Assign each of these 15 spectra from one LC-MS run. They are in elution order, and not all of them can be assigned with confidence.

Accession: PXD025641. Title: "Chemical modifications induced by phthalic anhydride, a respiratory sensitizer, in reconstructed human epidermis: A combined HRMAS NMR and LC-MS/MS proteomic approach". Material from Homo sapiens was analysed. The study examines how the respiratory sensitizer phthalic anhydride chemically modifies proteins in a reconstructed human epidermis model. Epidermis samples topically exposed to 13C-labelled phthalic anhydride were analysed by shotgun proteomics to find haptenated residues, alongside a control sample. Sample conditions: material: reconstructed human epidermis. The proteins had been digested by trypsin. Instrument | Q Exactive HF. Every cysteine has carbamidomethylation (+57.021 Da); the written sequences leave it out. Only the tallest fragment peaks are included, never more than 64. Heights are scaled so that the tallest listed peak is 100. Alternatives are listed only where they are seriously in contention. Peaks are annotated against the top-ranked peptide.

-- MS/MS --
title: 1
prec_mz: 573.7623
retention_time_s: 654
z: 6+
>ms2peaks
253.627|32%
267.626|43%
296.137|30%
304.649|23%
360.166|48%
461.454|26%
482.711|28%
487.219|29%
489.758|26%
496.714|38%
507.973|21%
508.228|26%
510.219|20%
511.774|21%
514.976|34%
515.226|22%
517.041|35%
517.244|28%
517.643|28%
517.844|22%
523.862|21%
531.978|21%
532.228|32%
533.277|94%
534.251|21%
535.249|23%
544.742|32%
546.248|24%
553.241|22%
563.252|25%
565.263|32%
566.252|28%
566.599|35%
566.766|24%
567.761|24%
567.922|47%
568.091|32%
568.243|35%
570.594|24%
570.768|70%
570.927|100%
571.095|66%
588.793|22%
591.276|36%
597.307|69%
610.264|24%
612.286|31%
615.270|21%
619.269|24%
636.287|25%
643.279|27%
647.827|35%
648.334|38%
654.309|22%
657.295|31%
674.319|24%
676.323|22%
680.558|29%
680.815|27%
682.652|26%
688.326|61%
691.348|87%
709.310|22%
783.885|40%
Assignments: 597.307 is y_11^2+, 647.827 is y_12^2+ +T, 691.348 is y_13^2+ +S, 783.885 is y_15^2+ +GQ, 688.326 is y_20^3+, 296.137 is b_3 +HGT, 534.251 is b_5 +TH, 267.626 is b_5^2+, 360.166 is b_7^2+ +GQ, 496.714 is b_10^2+ +TGD, 619.269 is b_13^2+ +TSG, 643.279 is b_20^3+, 588.793 is y_11-NH3^2+, 610.264 is b_13-H2O^2+, 570.594 is p-H2O^6+, 570.768 is p-NH3^6+, 648.334 is y_12^2+ isotope
Likeliest peptide: HGTTHGQTGDTSGHSQSGHGQSTQ(+0.98)SGSSTTGRRR isolated at M+1 - very weak

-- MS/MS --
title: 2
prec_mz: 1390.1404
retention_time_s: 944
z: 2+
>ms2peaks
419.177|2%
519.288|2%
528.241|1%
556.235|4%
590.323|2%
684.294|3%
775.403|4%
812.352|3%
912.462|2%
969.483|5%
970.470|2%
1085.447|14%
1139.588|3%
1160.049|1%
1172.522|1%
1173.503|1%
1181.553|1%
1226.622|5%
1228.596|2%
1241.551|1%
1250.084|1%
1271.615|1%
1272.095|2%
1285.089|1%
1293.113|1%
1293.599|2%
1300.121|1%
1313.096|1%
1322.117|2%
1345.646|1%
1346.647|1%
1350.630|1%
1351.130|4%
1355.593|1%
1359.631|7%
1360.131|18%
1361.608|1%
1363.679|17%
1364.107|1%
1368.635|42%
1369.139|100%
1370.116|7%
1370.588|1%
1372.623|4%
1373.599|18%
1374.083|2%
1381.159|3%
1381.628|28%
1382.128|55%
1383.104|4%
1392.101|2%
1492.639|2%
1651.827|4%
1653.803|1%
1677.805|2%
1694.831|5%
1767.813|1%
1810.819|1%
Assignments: 519.288 is y_5, 590.323 is y_6 +A, 775.403 is y_8 +GQ, 912.462 is y_9 +H, 969.483 is y_10 +G, 1139.588 is y_12 +GI, 1226.622 is y_13 +S, 1363.679 is y_14 +H, 1694.831 is y_17 +SSR(+0.98), 419.177 is b_4, 556.235 is b_5 +H, 684.294 is b_6 +Q, 812.352 is b_7 +Q, 1085.447 is b_10 +SAD, 1346.647 is y_14-NH3, 1677.805 is y_17-NH3, 1313.096 is y_26-NH3^2+, 528.241 is a_5, 1381.628 is p-NH3^2+, 1382.128 is p-NH3^2+ isotope
Likeliest peptide: HGSHHQQSADSSR(+0.98)HSGIGHGQASSAVR - strong
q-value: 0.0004; Stretches of unproven order: H1-H4, S8-D10, S11-R13, G16-I17, G20-Q21, S23-R27

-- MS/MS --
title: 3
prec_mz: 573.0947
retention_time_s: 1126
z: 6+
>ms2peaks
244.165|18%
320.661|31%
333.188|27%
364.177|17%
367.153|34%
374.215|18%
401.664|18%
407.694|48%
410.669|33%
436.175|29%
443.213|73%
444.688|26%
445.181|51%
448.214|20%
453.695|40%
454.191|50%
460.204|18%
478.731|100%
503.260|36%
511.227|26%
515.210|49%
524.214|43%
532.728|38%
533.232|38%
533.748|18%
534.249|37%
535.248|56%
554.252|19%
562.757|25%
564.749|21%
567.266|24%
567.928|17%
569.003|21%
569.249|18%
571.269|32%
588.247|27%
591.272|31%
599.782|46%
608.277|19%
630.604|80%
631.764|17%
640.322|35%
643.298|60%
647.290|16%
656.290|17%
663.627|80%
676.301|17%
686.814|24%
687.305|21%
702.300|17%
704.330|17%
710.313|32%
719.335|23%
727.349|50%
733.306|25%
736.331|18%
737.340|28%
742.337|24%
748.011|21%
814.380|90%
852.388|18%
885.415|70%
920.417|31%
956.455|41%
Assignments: 374.215 is y_3 +QAR, 503.260 is y_4 +E, 640.322 is y_5 +H, 320.661 is y_5^2+, 727.349 is y_6 +S, 364.177 is y_6^2+, 814.380 is y_7 +S, 407.694 is y_7^2+, 885.415 is y_8 +A, 443.213 is y_8^2+, 956.455 is y_9 +A, 478.731 is y_9^2+, 571.269 is y_11^2+ +GQ, 599.782 is y_12^2+ +G, 643.298 is y_13^2+ +S, 686.814 is y_14^2+ +S, 737.340 is y_15^2+ +T, 852.388 is y_17^2+ +TQ(+0.98), 748.011 is y_22^3+, 460.204 is b_5, 733.306 is b_8 +SAD, 367.153 is b_8^2+, 410.669 is b_9^2+ +S, 454.191 is b_10^2+ +S, 534.249 is y_10-NH3^2+, 562.757 is y_11-NH3^2+, 591.272 is y_12-NH3^2+, 401.664 is b_9-H2O^2+, 445.181 is b_10-H2O^2+
Likeliest peptide: AGHGHSADSSRQSGTRHTQ(+0.98)TSSGGQAASSHEQAR isolated at M+1 - very weak or AGHGHSADSSRQ(+0.98)SGTRHTQTSSGGQAASSHEQAR isolated at M+1 - very weak or AGHGHSADSSRQSGTRHTQTSSGGQAASSHEQAR isolated at M+2 - very weak
Either deamidation, or the instrument picked a heavier isotope.

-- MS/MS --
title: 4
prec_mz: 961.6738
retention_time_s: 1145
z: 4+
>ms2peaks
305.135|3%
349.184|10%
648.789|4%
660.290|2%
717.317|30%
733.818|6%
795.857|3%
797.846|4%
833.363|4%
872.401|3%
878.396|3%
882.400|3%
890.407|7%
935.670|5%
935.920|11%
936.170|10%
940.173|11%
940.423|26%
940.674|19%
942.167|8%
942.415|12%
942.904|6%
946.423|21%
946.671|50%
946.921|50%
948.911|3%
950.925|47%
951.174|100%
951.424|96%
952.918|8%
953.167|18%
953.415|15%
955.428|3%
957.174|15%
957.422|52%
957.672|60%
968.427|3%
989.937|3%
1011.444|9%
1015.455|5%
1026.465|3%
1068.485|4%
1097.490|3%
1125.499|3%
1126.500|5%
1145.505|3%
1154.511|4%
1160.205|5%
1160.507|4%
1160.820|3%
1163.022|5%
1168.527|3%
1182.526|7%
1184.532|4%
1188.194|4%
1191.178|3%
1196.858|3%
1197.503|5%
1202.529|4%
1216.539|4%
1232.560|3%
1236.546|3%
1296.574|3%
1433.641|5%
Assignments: 349.184 is y_3 +SSR, 878.396 is y_8, 1015.455 is y_9 +H, 1296.574 is y_12 +GSH, 648.789 is y_12^2+, 1433.641 is y_13 +H, 717.317 is y_13^2+, 1125.499 is y_33^3+, 955.428 is b_10, 1026.465 is b_11 +A, 733.818 is b_15^2+, 797.846 is b_16^2+ +Q, 833.363 is b_17^2+ +A, 1182.526 is b_13-H2O, 660.290 is b_14-H2O^2+, 946.423 is b_19-NH3^2+, 989.937 is b_20-NH3^2+, 946.921 is b_19-NH3^2+ isotope
Likeliest peptide: HTQTSSGGQAASSHEQARSSAGERHGSHHQQSADSSR isolated at M+2 - moderate or HTQTSSGGQAASSHEQ(+0.98)ARSSAGERHGSHHQQSADSSR isolated at M+1 - very weak
Either deamidation, or the instrument picked a heavier isotope.

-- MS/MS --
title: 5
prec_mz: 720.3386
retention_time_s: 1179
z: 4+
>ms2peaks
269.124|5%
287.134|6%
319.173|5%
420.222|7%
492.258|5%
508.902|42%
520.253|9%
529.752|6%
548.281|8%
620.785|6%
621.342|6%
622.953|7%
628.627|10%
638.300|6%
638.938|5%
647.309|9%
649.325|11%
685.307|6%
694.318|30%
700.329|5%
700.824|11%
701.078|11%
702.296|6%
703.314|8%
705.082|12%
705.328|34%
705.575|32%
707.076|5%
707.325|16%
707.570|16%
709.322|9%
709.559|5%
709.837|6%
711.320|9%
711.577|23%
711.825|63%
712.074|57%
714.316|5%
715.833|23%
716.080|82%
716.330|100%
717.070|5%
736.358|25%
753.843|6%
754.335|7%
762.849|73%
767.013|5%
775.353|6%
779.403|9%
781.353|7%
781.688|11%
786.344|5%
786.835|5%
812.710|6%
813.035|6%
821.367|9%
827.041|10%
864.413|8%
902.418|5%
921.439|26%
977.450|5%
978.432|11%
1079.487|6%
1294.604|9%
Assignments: 319.173 is y_3 +GSR, 420.222 is y_4 +T, 548.281 is y_5 +Q, 649.325 is y_6 +T, 736.358 is y_7 +S, 864.413 is y_8 +Q, 921.439 is y_9 +G, 529.752 is y_10^2+ +H, 694.318 is y_14^2+, 762.849 is y_15^2+ +H, 508.902 is y_15^3+, 287.134 is b_3 +QGT, 685.307 is y_14-H2O^2+, 753.843 is y_15-H2O^2+, 754.335 is y_15-NH3^2+, 269.124 is b_3-H2O, 520.253 is b_5-NH3, 705.328 is b_7-NH3, 977.450 is b_10-H2O, 978.432 is b_10-NH3, 1079.487 is b_11-NH3, 715.833 is p-NH3^4+, 716.080 is p-NH3^4+ isotope, 716.330 is p-NH3^4+ 2nd isotope
Likeliest peptide: QGTIHGQTGDTTRHGQSGHGQSTQTGSR isolated at M+1 - strong
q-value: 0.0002; Stretches of unproven order: Q1-T3, I4-R13, G15-G18, G26-R28

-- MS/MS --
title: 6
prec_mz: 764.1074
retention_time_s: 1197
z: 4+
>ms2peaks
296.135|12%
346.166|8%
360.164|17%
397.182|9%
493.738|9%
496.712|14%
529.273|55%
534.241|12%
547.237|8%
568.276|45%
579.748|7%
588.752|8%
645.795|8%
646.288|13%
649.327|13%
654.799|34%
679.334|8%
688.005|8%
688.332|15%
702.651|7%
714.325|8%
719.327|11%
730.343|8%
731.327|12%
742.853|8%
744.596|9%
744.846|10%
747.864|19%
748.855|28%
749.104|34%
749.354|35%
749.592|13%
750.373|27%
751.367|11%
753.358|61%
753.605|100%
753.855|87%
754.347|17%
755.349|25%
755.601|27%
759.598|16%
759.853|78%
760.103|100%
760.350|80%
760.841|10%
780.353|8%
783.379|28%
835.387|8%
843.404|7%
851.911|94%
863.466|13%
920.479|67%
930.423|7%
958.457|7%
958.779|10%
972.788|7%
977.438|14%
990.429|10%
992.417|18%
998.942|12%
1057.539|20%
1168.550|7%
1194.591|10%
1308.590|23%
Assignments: 649.327 is y_6, 750.373 is y_7 +T, 863.466 is y_8 +L, 920.479 is y_9 +G, 1057.539 is y_10 +H, 529.273 is y_10^2+, 1194.591 is y_11 +H, 679.334 is y_12^2+ +Y, 747.864 is y_13^2+ +H, 783.379 is y_14^2+ +A, 851.911 is y_15^2+ +H, 568.276 is y_15^3+, 688.005 is y_18^3+ +TTR(+0.98), 972.788 is y_27^3+, 296.135 is b_3 +HGT, 397.182 is b_4 +T, 534.241 is b_5 +H, 719.327 is b_7 +GQ, 360.164 is b_7^2+, 992.417 is b_10 +TGD, 496.712 is b_10^2+, 547.237 is b_11^2+ +T, 780.353 is b_15^2+, 998.942 is b_18^2+ +HYH, 843.404 is y_15-NH3^2+, 588.752 is b_12-H2O^2+, 990.429 is b_18-NH3^2+, 1308.590 is b_24-H2O^2+, 759.598 is p-H2O^4+, 759.853 is p-NH3^4+, 760.103 is p-NH3^4+ isotope, 760.350 is p-NH3^4+ 2nd isotope
Likeliest peptide: HGTTHGQTGDTTR(+0.98)HAHYHHGLTTQTGSR - strong
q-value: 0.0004; Stretches of unproven order: G2-T3, G6-Q7, T8-D10, T12-R13, T23-R28

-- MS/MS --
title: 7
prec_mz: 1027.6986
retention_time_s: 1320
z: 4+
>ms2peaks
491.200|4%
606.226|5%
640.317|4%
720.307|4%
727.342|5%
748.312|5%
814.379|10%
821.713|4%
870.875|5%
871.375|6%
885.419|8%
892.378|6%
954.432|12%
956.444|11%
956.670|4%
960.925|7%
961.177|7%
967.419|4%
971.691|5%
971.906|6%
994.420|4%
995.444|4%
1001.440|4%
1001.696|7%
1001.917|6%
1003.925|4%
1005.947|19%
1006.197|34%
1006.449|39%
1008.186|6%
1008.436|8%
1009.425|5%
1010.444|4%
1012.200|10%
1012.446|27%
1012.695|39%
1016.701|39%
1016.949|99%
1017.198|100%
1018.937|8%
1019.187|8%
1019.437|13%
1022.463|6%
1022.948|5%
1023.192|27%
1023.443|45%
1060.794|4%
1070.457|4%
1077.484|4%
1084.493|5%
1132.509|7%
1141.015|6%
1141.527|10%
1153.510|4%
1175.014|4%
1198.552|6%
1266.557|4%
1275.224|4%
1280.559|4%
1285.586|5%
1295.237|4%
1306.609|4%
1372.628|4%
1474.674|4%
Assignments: 640.317 is y_5, 727.342 is y_6 +S, 814.379 is y_7 +S, 885.419 is y_8 +A, 956.444 is y_9 +A, 1084.493 is y_10 +Q, 1141.527 is y_11 +G, 1198.552 is y_12 +G, 1285.586 is y_13 +S, 1372.628 is y_14 +S, 954.432 is y_19^2+, 1141.015 is y_23^2+, 491.200 is b_4, 606.226 is b_5 +D, 1132.509 is y_23-NH3^2+, 1009.425 is b_9-H2O, 1022.463 is p-H2O^4+
Likeliest peptide: SHHEDRAGHGHSADSSRQSGTPHAETSSGGQAASSHEQAR isolated at M+3 - weak or SHHEDRAGHGHSADSSRQ(+0.98)SGTPHAETSSGGQAASSHEQAR isolated at M+2 - very weak
Either deamidation, or the instrument picked a heavier isotope.

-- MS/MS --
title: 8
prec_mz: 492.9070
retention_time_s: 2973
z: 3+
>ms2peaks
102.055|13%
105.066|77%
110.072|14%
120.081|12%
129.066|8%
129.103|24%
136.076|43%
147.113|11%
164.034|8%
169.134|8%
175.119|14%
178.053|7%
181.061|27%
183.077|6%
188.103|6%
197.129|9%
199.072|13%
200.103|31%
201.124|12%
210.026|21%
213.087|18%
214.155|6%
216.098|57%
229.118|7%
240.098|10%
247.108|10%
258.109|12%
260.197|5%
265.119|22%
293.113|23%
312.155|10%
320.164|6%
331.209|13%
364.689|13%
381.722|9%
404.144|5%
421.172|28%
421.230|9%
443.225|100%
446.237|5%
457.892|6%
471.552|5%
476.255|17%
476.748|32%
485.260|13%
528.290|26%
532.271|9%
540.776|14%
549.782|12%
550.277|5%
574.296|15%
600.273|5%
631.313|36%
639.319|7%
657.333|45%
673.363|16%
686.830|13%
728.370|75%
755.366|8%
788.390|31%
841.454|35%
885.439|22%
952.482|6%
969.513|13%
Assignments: 147.113 is y_1 +K, 528.290 is y_4 +QN(-17.03)R, 657.333 is y_5 +E, 728.370 is y_6 +A, 364.689 is y_6^2+, 841.454 is y_7 +L, 421.230 is y_7^2+, 969.513 is y_8 +Q, 485.260 is y_8^2+, 549.782 is y_9^2+ +E, 631.313 is y_10^2+ +Y, 216.098 is b_2 +SQ, 129.103 is y_1-H2O, 639.319 is y_5-H2O, 320.164 is y_5-H2O^2+, 952.482 is y_8-NH3, 476.255 is y_8-H2O^2+, 476.748 is y_8-NH3^2+, 540.776 is y_9-H2O^2+, 686.830 is y_11-NH3^2+, 199.072 is b_2-NH3, 188.103 is a_2, 240.098 is EQ-H2O internal, 258.109 is EQ internal, 265.119 is YE-CO internal, 293.113 is YE internal, 421.172 is QYE internal, 102.055 is E immonium, 136.076 is Y immonium
Likeliest peptide: SQYEQLAEQN(-17.03)RK - weak or SQYEQLAEQ(-17.03)NRK - very weak
The fragments leave the site open.

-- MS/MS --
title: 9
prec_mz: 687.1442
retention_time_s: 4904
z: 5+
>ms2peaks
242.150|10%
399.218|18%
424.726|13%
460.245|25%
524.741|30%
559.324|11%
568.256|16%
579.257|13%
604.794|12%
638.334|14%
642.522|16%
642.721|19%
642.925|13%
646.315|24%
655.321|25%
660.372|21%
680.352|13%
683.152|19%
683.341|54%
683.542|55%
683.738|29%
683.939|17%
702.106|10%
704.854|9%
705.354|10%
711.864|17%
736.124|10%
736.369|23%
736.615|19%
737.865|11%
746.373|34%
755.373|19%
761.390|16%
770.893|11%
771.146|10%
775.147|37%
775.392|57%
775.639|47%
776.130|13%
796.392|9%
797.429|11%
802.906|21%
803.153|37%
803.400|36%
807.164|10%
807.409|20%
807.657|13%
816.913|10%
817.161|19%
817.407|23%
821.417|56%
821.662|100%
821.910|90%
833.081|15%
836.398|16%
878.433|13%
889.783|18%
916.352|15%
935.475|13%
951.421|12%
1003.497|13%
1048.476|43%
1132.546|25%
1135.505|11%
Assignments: 559.324 is y_6, 660.372 is y_7 +T, 797.429 is y_8 +H, 399.218 is y_8^2+, 638.334 is y_13^2+, 711.864 is y_14^2+ +F, 833.081 is y_23^3+, 889.783 is y_25^3+ +GL, 935.475 is y_26^3+ +H, 878.433 is b_24^3+, 683.152 is p-H2O^5+, 683.341 is p-NH3^5+, 683.542 is p-NH3^5+ isotope, 683.738 is p-NH3^5+ 2nd isotope, 683.939 is p-NH3^5+ 3rd isotope
Likeliest peptide: FGQGVHHGLSEGWKETEKFGQGVHHTAGQVGK isolated at M+2 - strong
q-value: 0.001; Stretches of unproven order: F1-H6, G8-L9, S10-K18, G20-H24, A27-K32

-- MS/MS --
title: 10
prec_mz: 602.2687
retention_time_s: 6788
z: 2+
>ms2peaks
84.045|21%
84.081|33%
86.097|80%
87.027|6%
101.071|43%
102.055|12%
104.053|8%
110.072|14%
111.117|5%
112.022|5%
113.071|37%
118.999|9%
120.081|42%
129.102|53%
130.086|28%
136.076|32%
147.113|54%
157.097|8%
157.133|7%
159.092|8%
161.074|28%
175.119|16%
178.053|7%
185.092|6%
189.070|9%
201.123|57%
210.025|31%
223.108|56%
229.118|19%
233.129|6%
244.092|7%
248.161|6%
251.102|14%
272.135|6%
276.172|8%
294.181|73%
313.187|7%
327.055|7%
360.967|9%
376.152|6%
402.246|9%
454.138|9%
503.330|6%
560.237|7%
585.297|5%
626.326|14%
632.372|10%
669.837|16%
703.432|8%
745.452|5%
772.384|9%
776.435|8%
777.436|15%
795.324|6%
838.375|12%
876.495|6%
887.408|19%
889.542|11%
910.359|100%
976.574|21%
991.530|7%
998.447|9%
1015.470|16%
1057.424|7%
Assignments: 147.113 is y_1 +K, 294.181 is y_2 +F, 560.237 is y_4 +ED(+21.98), 772.384 is y_6 +LV, 887.408 is y_7 +D, 1015.470 is y_8 +Q, 189.070 is b_2 +GM, 910.359 is b_8, 1057.424 is b_9 +F, 129.102 is y_1-H2O, 130.086 is y_1-NH3, 276.172 is y_2-H2O, 998.447 is y_8-NH3, 161.074 is a_2, 201.123 is DL-CO internal, 229.118 is DL internal, 244.092 is QD internal, 84.045 is E-H2O immonium, 84.081 is K-NH3 immonium, 86.097 is L/I immonium, 101.071 is Q immonium, 102.055 is E immonium, 104.053 is M immonium, 120.081 is F immonium
Likeliest peptide: GMQDLVEDFK with a sodium ion in place of a proton (+21.982 Da); the site is not settled - strong

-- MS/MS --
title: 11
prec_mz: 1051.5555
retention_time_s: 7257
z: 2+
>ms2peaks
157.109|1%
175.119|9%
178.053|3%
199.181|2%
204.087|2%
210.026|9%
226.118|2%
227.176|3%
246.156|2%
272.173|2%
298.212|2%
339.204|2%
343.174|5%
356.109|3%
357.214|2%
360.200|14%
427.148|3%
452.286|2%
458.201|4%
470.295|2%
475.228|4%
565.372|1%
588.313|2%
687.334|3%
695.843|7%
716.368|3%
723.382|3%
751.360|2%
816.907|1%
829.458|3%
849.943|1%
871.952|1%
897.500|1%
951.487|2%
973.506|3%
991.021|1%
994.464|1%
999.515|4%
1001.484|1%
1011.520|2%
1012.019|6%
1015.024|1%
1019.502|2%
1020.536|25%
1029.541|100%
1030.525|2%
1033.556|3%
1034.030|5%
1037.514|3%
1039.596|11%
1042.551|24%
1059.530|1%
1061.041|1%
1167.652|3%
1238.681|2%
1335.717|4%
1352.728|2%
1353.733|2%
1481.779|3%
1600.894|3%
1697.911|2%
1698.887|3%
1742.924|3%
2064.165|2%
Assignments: 175.119 is y_1 +R, 246.156 is y_2 +A, 360.200 is y_3 +N, 475.228 is y_4 +D, 588.313 is y_5 +I, 716.368 is y_6 +Q, 829.458 is y_7 +L, 1039.596 is y_9 +PI, 1167.652 is y_10 +Q, 1238.681 is y_11 +A, 1352.728 is y_12 +N, 816.907 is y_14^2+ +IE(+37.96), 227.176 is b_2 +II, 298.212 is b_3 +A, 470.295 is b_5 +AT, 1742.924 is b_16, 157.109 is y_1-H2O, 343.174 is y_3-NH3, 458.201 is y_4-NH3, 1335.717 is y_12-NH3, 751.360 is y_13-H2O^2+, 452.286 is b_5-H2O, 565.372 is b_6-H2O, 199.181 is a_2, 1042.551 is p-H2O^2+, 339.204 is QPI internal, 357.214 is IAAT internal, 1353.733 is y_12 isotope
Likeliest peptide: IIAATIENAQPILQIDNAR, carrying a potassium ion in place of a proton (+37.956 Da) at an undetermined site - strong

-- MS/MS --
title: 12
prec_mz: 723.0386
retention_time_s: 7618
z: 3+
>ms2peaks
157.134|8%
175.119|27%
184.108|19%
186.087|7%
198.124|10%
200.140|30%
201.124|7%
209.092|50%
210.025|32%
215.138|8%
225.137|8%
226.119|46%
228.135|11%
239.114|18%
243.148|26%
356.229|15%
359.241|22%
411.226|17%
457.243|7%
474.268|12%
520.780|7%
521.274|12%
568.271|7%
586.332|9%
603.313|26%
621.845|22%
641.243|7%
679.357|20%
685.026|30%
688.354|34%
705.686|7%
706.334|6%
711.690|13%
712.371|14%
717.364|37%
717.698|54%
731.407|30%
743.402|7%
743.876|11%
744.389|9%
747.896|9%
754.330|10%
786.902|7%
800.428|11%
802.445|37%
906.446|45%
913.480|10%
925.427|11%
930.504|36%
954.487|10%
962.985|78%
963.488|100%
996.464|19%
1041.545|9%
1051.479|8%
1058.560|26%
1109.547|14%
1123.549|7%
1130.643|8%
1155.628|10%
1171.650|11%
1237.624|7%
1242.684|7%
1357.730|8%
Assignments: 175.119 is y_1 +R, 359.241 is y_3 +LA, 474.268 is y_4 +D, 603.313 is y_5 +E, 731.407 is y_6 +K, 802.445 is y_7 +A, 930.504 is y_8 +Q, 1058.560 is y_9 +Q, 1171.650 is y_10 +L, 586.332 is y_10^2+, 1242.684 is y_11 +A, 621.845 is y_11^2+, 1357.730 is y_12 +D, 679.357 is y_12^2+, 743.876 is y_13^2+ +E, 800.428 is y_14^2+ +L, 906.446 is y_16^2+ +N(-17.03)D, 962.985 is y_17^2+ +L, 685.026 is y_18^3+ +K, 243.148 is b_2 +NK, 356.229 is b_3 +L, 568.271 is b_5 +N(-17.03)D, 925.427 is b_8 +LED, 996.464 is b_9 +A, 1109.547 is b_10 +L, 1237.624 is b_11 +Q, 457.243 is y_4-NH3, 913.480 is y_8-NH3, 1041.545 is y_9-NH3, 520.780 is y_9-H2O^2+, 521.274 is y_9-NH3^2+, 954.487 is y_17-NH3^2+, 225.137 is b_2-H2O, 226.119 is b_2-NH3, 717.364 is p-NH3^3+, 200.140 is AK internal, 717.698 is p-NH3^3+ isotope, 963.488 is y_17^2+ isotope
Likeliest peptide: NKLN(-17.03)DLEDALQQAKEDLAR - moderate

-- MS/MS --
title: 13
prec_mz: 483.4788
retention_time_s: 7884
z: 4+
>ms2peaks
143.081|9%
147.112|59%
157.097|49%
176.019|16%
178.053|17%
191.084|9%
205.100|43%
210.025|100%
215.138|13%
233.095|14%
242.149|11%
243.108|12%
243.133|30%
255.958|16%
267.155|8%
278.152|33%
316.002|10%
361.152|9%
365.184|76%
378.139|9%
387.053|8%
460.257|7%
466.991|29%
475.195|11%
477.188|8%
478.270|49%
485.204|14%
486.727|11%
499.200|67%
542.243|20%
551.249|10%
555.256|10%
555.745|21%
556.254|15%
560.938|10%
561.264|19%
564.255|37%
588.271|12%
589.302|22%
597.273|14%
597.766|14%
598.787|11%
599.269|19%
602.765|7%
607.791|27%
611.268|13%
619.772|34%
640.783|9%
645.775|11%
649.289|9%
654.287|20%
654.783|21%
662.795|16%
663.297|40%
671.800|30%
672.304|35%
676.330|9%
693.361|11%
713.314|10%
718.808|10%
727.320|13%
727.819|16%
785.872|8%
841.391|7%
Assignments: nothing assigned
Likeliest peptide: no confident match

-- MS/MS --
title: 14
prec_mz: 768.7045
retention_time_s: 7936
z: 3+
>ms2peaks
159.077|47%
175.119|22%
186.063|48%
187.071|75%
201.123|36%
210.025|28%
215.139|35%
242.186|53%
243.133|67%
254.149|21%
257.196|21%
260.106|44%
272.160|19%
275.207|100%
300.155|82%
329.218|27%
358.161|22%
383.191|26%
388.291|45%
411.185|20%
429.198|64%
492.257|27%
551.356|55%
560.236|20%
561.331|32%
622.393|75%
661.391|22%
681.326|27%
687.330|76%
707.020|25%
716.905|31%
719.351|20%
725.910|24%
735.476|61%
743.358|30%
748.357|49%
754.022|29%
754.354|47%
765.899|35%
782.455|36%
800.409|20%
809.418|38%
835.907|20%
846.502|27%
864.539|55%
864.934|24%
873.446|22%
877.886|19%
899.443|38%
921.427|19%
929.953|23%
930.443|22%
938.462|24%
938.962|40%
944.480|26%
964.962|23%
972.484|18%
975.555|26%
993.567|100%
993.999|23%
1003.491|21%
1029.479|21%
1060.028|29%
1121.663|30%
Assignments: nothing assigned
Likeliest peptide: unknown

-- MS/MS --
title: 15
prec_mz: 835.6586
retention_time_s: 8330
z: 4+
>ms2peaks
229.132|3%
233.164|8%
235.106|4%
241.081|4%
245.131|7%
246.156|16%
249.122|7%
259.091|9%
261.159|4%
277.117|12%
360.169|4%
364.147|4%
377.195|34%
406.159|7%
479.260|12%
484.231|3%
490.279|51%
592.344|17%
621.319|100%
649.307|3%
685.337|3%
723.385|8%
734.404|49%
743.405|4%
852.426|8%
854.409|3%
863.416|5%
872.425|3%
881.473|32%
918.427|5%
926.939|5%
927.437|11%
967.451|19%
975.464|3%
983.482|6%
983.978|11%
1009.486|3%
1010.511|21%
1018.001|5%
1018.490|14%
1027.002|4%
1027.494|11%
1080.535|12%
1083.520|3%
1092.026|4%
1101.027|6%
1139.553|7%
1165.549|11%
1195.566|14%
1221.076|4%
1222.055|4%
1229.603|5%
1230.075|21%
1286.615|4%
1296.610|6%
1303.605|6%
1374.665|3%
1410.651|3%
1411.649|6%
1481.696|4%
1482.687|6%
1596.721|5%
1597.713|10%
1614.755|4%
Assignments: 246.156 is y_2 +AR, 377.195 is y_3 +M, 490.279 is y_4 +L, 621.319 is y_5 +M, 734.404 is y_6 +I, 881.473 is y_7 +F, 1010.511 is y_8 +E, 1139.553 is y_9 +E, 1286.615 is y_10 +F, 479.260 is b_4, 592.344 is b_5 +I, 723.385 is b_6 +M, 852.426 is b_7 +E, 967.451 is b_8 +D, 484.231 is b_8^2+, 1080.535 is b_9 +L, 1195.566 is b_10 +D, 1296.610 is b_11 +T, 1410.651 is b_12 +N, 1481.696 is b_13 +A, 1596.721 is b_14 +D, 927.437 is b_16^2+ +KQ(+0.98), 983.978 is b_17^2+ +L, 1027.494 is b_18^2+ +S, 685.337 is b_18^3+, 1101.027 is b_19^2+ +F, 1165.549 is b_20^2+ +E, 1230.075 is b_21^2+ +E, 1303.605 is b_22^2+ +F, 229.132 is y_2-NH3, 360.169 is y_3-NH3, 854.409 is b_15-NH3^2+, 918.427 is b_16-H2O^2+, 975.464 is b_17-NH3^2+, 1018.490 is b_18-H2O^2+, 1092.026 is b_19-H2O^2+, 1221.076 is b_21-H2O^2+, 233.164 is FI-CO internal, 235.106 is SF internal, 241.081 is EE-H2O internal, 245.131 is IM internal, 249.122 is FE-CO internal, 259.091 is EE internal, 261.159 is FI internal, 277.117 is FE internal, 364.147 is SFE internal, 406.159 is FEE internal, 1482.687 is b_13 isotope
Likeliest peptide: VIEHIMEDLDTNADKQ(+0.98)LSFEEFIMLMAR - very weak or VIEHIMEDLDTN(+0.98)ADKQLSFEEFIMLMAR - very weak or VIEHIMEDLDTNADKQLSFEEFIMLMAR isolated at M+1 - very weak